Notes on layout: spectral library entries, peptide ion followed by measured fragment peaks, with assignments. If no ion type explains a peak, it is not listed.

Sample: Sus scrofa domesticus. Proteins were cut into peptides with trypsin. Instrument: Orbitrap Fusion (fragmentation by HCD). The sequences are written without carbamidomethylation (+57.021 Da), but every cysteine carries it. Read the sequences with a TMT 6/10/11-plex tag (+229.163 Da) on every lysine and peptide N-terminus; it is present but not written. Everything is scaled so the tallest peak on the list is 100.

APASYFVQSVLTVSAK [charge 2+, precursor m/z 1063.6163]
120.0806	9	imm F
230.1698	100	cleaved tag
256.1292	6	internal PAS
273.2121	13	a_1+
301.2069	22	b_1+
376.2756	61	y_1+
447.3124	24	y_2+
534.3449	13	y_3+
556.3296	7	b_4+
633.4147	6	y_4+
719.3898	7	b_5+
734.4620	6	y_5+
847.5453	9	y_6+
866.4620	10	b_6+
965.5268	21	b_7+
1033.6436	7	y_8+
Certainty: 0.99

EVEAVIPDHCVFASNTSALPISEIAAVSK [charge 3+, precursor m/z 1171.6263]
110.0712	17	imm H
183.1489	10	internal IP-CO
211.1439	5	internal IP
230.1699	32	cleaved tag
298.0976	5	internal HC
298.1759	6	internal PIS
331.2175	5	a_1+
350.1456	11	internal PDH
359.2124	16	b_1+
376.2755	22	y_1+
427.2184	11	internal PISE
458.2808	10	b_2+
463.3073	45	y_2+
510.1763	11	internal PDHC
540.3018	8	internal PISEI
562.3755	21	y_3+
587.3234	19	b_3+
609.2443	9	internal PDHCV
610.3293	18	b_9++
633.4125	27	y_4+
658.3601	41	b_4+
690.3441	54	b_10++
704.4496	37	y_5+
729.4328	9	a_5+
739.8780	37	b_11++
756.3114	6	internal PDHCVF
757.4282	84	b_5+
813.4121	26	b_12++
817.5327	13	y_6+
842.5154	5	a_6+
848.9301	19	b_13++
870.5113	100	b_6+
883.4417	7	b_14-H2O++
883.9424	9	b_14-H2O++ isotope
946.5750	8	y_7+
949.4666	8	b_15++
990.9844	5	b_16-H2O++
999.9893	5	b_16++
1033.6064	17	y_8+
1034.5001	6	b_17-H2O++
1035.0016	8	b_17-NH3++
1070.0199	10	b_18-H2O++
1082.5900	20	b_8+
1243.7424	45	y_10+
Certainty: 0.99

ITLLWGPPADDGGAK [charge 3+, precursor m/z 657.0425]
155.0813	8	internal GP
159.0914	29	imm W
230.1698	56	cleaved tag
284.1239	9	internal PAD
315.2591	9	a_1+
343.2540	22	b_1+
376.2754	100	y_1+
381.1768	11	internal PPAD
444.3014	28	b_2+
447.3125	16	y_2+
480.2532	12	y_8++
496.2034	7	internal PPADD
504.3339	23	y_3+
528.7793	27	y_9++
529.3909	8	a_3+
557.3854	59	b_3+
561.3553	61	y_4+
670.4694	72	b_4+
676.3814	45	y_5+
791.4085	23	y_6+
856.5480	15	b_5+
862.4453	17	y_7+
913.5692	51	b_6+
959.4974	38	y_8+
Certainty: 0.99

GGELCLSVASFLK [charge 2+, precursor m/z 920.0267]
120.0807	17	imm F
133.0429	7	imm C(cam)
230.1698	100	cleaved tag
344.2128	7	b_2+
376.2753	77	y_1+
445.2592	10	a_3+
473.2553	19	b_3+
489.3589	18	y_2+
558.3439	7	a_4+
586.3372	10	b_4+
636.4285	6	y_3+
718.3784	6	a_5+
723.4583	16	y_4+
746.3691	19	b_5+
794.4943	17	y_5+
859.4540	11	b_6+
893.5639	7	y_6+
911.0183	8	p-H2O++
928.4755	7	b_7-H2O+
946.4826	14	b_7+
980.5942	15	y_7+
1045.5502	12	b_8+
1093.6766	6	y_8+
1116.5868	9	b_9+
1203.6257	6	b_10+
Certainty: 0.99

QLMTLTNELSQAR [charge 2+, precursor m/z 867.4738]
102.0549	6	imm E
175.1188	24	y_1+
230.1700	100	cleaved tag
246.1560	9	y_2+
330.2339	23	a_1+
358.2286	63	b_1+
471.3124	34	b_2+
574.3298	11	y_5+
602.3523	19	b_3+
703.4001	22	b_4+
816.4827	17	b_5+
858.9635	21	p-NH3++
1132.5968	17	y_10+
1160.6171	12	b_8+
1263.6332	16	y_11+
1376.7128	11	y_12+
1377.7131	12	y_12+ isotope
Certainty: 0.99